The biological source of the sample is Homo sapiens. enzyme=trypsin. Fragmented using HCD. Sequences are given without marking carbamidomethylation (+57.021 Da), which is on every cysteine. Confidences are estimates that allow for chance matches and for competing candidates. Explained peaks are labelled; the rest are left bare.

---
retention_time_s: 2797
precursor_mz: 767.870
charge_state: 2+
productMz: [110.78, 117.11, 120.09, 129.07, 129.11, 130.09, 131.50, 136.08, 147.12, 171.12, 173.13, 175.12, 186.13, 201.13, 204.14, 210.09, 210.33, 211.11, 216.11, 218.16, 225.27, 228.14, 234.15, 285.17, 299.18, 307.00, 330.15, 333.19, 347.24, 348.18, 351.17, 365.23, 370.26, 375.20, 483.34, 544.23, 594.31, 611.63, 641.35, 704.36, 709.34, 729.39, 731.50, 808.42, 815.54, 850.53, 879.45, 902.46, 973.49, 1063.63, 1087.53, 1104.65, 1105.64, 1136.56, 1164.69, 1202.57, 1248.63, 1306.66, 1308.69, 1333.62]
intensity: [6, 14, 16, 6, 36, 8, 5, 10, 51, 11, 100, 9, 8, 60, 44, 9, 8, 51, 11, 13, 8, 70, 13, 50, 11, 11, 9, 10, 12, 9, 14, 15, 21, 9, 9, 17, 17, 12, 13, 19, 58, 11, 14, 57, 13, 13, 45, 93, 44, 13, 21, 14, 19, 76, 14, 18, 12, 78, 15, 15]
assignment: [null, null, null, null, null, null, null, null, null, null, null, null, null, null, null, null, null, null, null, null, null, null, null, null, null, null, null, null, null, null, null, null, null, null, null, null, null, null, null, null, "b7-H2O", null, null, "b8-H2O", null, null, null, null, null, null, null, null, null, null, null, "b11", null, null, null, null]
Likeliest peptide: VQ[Deamidated]GLEQAVDNFEGK (40%); else VQGLEQ[Deamidated]AVDNFEGK (5%); else VQGLEQAVDN[Deamidated]FEGK (5%); else VQGLEQAVDNFEGK selected as M+1 (5%)